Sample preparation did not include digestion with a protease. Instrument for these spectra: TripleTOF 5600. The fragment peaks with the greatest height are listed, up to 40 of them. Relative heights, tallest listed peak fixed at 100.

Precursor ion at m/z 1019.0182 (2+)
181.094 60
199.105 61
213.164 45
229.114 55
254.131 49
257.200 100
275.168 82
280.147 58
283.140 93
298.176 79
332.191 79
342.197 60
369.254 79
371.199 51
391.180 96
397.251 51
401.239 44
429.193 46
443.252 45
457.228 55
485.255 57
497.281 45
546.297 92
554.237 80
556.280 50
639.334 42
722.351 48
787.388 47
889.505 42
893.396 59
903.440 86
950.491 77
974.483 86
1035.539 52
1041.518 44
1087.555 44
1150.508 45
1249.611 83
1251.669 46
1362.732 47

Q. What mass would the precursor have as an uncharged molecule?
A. M = (m/z − 1.00728) × 2 = 2036.022 Da.

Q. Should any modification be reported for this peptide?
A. No.

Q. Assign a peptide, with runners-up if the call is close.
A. VPTVFENYIADIEVDGKQ 0.99

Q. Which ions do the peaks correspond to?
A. 546.297 is y5+, 974.483 is y9+, 903.440 is y8+, 1249.611 is b11+, 275.168 is y2+, 332.191 is y3+, 298.176 is b3+, 457.228 is internal DIEV, 397.251 is b4+, 787.388 is b7+, 1087.555 is y10+

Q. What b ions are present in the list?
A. b3, b4, b7 and b11.

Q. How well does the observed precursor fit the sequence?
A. Theoretical m/z = 1019.0124, thus error = +5.7 ppm.